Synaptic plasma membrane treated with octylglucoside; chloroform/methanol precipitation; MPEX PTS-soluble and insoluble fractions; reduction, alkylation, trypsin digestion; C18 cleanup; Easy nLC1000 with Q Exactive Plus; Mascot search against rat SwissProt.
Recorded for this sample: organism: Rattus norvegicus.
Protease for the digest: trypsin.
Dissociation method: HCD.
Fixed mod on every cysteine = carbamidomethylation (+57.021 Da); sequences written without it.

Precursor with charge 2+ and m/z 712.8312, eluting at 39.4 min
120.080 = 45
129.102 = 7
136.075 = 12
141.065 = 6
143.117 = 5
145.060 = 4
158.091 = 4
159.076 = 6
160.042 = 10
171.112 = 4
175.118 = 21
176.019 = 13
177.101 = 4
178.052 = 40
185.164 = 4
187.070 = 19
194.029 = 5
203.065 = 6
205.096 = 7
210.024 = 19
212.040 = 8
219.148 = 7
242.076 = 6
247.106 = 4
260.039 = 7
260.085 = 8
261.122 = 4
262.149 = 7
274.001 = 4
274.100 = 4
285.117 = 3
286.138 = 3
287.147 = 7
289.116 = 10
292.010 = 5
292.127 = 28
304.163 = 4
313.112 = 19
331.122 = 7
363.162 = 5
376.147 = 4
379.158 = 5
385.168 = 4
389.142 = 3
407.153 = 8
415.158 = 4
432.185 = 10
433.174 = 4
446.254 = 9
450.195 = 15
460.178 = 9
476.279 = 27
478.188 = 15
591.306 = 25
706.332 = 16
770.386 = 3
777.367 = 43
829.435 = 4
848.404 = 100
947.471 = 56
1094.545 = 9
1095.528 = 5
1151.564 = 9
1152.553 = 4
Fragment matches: 175.118 is y1, 262.149 is y2, 476.279 is y4, 591.306 is y5, 706.332 is y6, 777.367 is y7, 848.404 is y8, 947.471 is y9, 1094.545 is y10, 1151.564 is y11, 187.070 is b2, 274.100 is b3, 331.122 is b4, 478.188 is b5, 158.091 is y1-17, 313.112 is b4-18, 460.178 is b5-18, 159.076 is a2, 450.195 is a5, 143.117 is int(VA-28), 145.060 is int(SG), 171.112 is int(VA), 177.101 is int(GF-28), 203.065 is int(DS), 205.096 is int(GF), 242.076 is int(DSG-18), 260.085 is int(DSG), 292.127 is int(SGF), 304.163 is int(GFV), 407.153 is int(DSGF), 120.080 is immonium F
Likeliest peptide: ADSGFVAADDTLSR, probability 0.99
Chemical formula: C59H93N17O24
Calculated mass: 1423.6579 Da
Precursor error: -7.1 ppm
Intensity explained: 69%
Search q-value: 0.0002
Precursor neutral mass: 1423.648 Da
Residues the ladder does not order: A1-D2, T11-L12